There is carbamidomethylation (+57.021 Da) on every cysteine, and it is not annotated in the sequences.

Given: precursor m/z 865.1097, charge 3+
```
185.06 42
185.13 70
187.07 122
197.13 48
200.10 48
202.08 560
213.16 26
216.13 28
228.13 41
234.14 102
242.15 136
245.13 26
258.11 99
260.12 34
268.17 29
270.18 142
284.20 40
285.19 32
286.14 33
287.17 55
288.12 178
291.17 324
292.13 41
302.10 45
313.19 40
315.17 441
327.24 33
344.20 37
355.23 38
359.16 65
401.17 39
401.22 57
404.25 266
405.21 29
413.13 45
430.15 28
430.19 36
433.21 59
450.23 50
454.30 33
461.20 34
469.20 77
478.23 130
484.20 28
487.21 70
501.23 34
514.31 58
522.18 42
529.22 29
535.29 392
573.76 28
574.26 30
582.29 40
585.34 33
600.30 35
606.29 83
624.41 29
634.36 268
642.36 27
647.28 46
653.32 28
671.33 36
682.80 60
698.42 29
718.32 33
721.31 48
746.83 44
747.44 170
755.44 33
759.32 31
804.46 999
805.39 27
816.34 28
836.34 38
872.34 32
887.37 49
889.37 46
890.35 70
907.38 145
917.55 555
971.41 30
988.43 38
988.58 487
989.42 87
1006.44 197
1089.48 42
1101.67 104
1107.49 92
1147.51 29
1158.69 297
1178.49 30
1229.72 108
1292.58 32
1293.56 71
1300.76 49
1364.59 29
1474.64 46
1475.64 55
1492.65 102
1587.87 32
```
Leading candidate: SNLYQDDAVTGEAAGLALGLVMLGSK - 0.99
Mods: none
Calculated monoisotopic mass: 2592.3105 Da
Error: -1.3 ppm
Intensity explained: 85%
Bond coverage: 22 of 25
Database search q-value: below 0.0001
Protein: 26S proteasome non-ATPase regulatory subunit 1 (psmd1, A0A8C4GRV3)
Position in protein: 497-522
Protein's organism: Dicentrarchus labrax
Precursor neutral mass: 2592.307 Da
Fragment matches: 185.06 b(2)-NH3; 185.13 LA internal; 187.07 DA internal; 200.10 AAG internal; 202.08 b(2); 213.16 LV internal; 216.13 y(2)-H2O; 228.13 NL internal; 234.14 y(2); 242.15 AGL internal; 245.13 ML internal; 258.11 GEA internal; 270.18 GLV internal; 284.20 LGL internal; 286.14 DAV internal; 287.17 a(3); 288.12 TGE internal; 291.17 y(3); 292.13 YQ internal; 302.10 DDA internal; 313.19 AAGL internal; 315.17 b(3); 344.20 LVM internal; 355.23 GLAL internal; 359.16 TGEA internal; 401.17 DDAV internal; 401.22 GLVM internal; 404.25 y(4); 405.21 LYQ internal; 430.15 QDDA internal; 450.23 a(4); 461.20 b(4)-NH3; 478.23 b(4); 522.18 YQDD internal; 535.29 y(5); 606.29 b(5); 634.36 y(6); 721.31 b(6); 747.44 y(7); 804.46 y(8); 836.34 b(7); 889.37 b(8)-H2O; 890.35 b(8)-NH3; 907.38 b(8); 917.55 y(9); 988.43 b(9)-H2O; 988.58 y(10); 989.42 b(9)-NH3; 1006.44 b(9); 1089.48 b(10)-H2O; 1101.67 y(11); 1107.49 b(10); 1158.69 y(12); 1229.72 y(13); 1293.56 b(12); 1300.76 y(14); 1364.59 b(13); 1474.64 b(15)-H2O; 1475.64 b(15)-H2O M+1; 1492.65 b(15); 1587.87 y(17)

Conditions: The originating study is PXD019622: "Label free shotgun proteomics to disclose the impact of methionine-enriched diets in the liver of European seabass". The sample originates from Dicentrarchus labrax. Sample details: material: liver; time: 85 days of feeding. Proteolysis was carried out with trypsin. Run on Q Exactive.